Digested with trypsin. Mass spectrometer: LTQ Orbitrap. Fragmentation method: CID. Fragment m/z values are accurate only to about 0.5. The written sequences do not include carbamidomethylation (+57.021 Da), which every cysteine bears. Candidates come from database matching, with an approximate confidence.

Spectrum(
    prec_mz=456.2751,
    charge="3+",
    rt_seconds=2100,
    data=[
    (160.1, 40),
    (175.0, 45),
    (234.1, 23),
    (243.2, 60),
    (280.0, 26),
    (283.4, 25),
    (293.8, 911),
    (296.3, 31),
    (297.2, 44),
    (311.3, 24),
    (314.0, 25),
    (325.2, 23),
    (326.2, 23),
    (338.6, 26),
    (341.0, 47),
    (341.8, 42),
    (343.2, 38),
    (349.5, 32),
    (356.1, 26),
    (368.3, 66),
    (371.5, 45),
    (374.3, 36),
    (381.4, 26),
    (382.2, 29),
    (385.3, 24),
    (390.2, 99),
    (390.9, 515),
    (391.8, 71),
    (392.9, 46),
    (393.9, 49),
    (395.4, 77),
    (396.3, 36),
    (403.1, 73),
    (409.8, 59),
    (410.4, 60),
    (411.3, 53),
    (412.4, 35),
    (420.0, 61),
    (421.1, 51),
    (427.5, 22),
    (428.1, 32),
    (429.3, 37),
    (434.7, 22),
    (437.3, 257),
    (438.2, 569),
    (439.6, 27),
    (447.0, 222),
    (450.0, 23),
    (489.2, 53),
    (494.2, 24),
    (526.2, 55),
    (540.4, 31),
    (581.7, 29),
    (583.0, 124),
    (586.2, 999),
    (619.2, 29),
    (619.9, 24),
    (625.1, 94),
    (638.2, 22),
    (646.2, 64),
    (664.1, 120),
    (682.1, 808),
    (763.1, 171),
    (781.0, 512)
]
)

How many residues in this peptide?
Its length is 13 residues.

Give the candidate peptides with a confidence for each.
TTLPVIGVPVQSR
Chance of being right: 99%

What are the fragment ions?
390.2 = y3 +QSR; 586.2 = y5 +PV; 293.8 = y5++; 583.0 = y11++; 625.1 = b6; 682.1 = b7 +G; 390.9 = b8++ +V

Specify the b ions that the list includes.
b6, b7 and b8.

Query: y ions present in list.
y3, y5 and y11.